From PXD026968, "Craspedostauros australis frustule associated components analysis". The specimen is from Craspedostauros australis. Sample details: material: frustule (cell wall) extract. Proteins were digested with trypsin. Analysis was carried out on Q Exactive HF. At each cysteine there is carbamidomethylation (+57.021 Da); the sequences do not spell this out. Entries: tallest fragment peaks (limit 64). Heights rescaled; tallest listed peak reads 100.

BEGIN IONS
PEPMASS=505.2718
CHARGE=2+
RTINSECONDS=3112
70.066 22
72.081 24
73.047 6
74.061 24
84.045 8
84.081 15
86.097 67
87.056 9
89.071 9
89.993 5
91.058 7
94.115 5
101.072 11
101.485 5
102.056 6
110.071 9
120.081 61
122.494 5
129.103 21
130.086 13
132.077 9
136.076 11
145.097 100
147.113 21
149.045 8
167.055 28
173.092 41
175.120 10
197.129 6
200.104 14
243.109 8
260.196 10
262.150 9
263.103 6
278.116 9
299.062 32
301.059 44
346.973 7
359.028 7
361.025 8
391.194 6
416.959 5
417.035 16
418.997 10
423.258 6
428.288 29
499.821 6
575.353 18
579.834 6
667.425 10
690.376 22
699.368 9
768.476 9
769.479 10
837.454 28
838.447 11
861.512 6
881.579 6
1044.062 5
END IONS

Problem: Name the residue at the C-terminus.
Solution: Lysine, K.

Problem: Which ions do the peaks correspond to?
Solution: 147.113: y1, 260.196: y2, 428.288: y4, 575.353: y5, 690.376: y6, 837.454: y7, 173.092: b2, 129.103: y1-H2O, 130.086: y1-NH3, 74.061: a1, 145.097: a2, 263.103: internal FD, 70.066: immonium P, 84.081: immonium K-NH3, 86.097: immonium L/I, 120.081: immonium F

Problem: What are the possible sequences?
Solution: TAFDFPAIK (99%)

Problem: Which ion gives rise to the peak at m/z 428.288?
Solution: mz=428.288; ion=y4; description=the last 4 residues (PAIK), charge 1+

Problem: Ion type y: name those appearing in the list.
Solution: y1, y2, y4, y5, y6 and y7.

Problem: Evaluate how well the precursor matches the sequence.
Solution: The deviation from the calculated m/z of 505.2713 is +1.0 ppm.

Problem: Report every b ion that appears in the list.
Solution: b2.